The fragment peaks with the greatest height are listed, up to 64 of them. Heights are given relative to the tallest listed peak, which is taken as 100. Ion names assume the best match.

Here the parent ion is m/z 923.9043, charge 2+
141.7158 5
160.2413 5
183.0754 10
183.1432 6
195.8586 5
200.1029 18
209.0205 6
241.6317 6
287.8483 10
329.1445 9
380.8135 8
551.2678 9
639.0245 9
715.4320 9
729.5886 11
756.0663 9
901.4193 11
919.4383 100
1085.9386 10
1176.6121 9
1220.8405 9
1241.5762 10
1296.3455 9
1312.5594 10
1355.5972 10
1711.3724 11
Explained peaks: 919.4383 (y7), 1355.5972 (y11), 200.1029 (b2), 329.1445 (b3), 901.4193 (y7-H2O), 183.0754 (b2-NH3)
Peptide: AQEYDSSFPNWEFAR
ID confidence: very likely, 90%
Modifications: none
Precursor mass error: -1.0 ppm
Backbone bonds with an ion: 4 of 14
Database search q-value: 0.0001
Observed mass: 1845.794 Da
Order not shown by the fragments: A1-Q2, D5-F8, P9-R15

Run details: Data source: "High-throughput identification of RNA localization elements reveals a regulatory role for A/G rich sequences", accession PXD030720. Taxonomy: Mus musculus. Recorded for this sample: material: RNA pull-down eluate from differentiated neuronal cell lysate; extract: desthiobiotinylated RNA affinity purification. Proteins were proteolysed with trypsin. The measurements were made on Q Exactive HF. Note that fragments of known charge are reported as if singly charged.